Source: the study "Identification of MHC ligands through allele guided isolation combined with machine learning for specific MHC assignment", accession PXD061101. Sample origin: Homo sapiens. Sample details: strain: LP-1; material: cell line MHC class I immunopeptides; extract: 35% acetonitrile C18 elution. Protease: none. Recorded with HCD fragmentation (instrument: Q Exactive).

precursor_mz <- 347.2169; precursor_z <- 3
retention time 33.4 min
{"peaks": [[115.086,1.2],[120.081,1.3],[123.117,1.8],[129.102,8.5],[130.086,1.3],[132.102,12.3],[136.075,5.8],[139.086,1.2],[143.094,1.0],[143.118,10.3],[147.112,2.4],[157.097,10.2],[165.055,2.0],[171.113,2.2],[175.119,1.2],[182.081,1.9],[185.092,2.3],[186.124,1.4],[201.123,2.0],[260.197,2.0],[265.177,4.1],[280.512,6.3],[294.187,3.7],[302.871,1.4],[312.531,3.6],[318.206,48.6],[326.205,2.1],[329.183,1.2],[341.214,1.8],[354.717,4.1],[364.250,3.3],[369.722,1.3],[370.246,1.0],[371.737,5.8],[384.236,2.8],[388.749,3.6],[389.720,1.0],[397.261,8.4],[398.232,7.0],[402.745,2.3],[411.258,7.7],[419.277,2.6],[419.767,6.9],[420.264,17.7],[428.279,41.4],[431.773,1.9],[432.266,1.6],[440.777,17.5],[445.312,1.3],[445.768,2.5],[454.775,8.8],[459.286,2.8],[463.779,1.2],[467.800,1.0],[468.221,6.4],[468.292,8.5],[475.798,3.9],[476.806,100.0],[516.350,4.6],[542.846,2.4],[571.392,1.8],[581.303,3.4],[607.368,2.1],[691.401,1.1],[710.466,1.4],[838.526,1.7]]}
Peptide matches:
* SPQRLRGLL, near certain
Precursor mass error: -0.9 ppm
Matched intensity: 62%
Protein: Collagen triple helix repeat-containing protein 1 (CTHRC1, Q96CG8)
Order not shown by the fragments: L5-R6
Assignments:
y1+	132.10
int(GL-CO)	143.12
a2+	157.10
int(GL)	171.11
b2+	185.09
y8+++	318.21
prec-H2O+++	341.21
y6++	364.25
b6++	369.72
b7-NH3++	389.72
b7++	398.23
y7-NH3++	419.77
y7++	428.28
b8-H2O++	445.77
b8++	454.78
y8-NH3++	468.29
y8++	476.81
y5+	571.39
y6-NH3+	710.47
y7-NH3+	838.53